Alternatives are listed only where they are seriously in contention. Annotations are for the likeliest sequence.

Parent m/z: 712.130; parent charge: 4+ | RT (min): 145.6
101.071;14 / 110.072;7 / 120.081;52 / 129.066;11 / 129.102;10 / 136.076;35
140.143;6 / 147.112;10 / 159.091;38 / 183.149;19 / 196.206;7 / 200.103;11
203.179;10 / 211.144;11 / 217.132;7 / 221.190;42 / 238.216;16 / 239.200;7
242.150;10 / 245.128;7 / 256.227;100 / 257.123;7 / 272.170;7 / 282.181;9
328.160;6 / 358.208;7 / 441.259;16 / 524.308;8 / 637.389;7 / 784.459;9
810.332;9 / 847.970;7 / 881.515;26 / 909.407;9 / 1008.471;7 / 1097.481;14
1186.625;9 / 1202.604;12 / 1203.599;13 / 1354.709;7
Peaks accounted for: 147.112: y_1 +K | 524.308: y_4 +YTL | 637.389: y_5 +I | 784.459: y_6 +F | 881.515: y_7 +P | 441.259: y_7^2+ | 810.332: b_6 | 909.407: b_7 +V | 1008.471: b_8 +V | 129.102: y_1-18 | 282.181: internal PLA | 101.071: imm Q | 120.081: imm F | 136.076: imm Y | 159.091: imm W
Putative peptide: FYQQQDVVLAWPLATGFPFIYTLK (prob. 0.90)
Backbone bonds with an ion: 8 of 23 | Precursor neutral mass: 2844.491 Da | Residues whose order the peaks leave open: F1-D6, L9-F17, Y21-L23

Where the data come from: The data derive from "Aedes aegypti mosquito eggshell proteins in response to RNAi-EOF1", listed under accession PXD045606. The sample comes from Aedes aegypti aegypti. Recorded for this sample: material: eggshell from mature ovarian follicles; extract: 6 M guanidine hydrochloride extraction, gel band; time: 4 days after blood meal. The digest was prepared with trypsin. Instrument: Q Exactive Plus.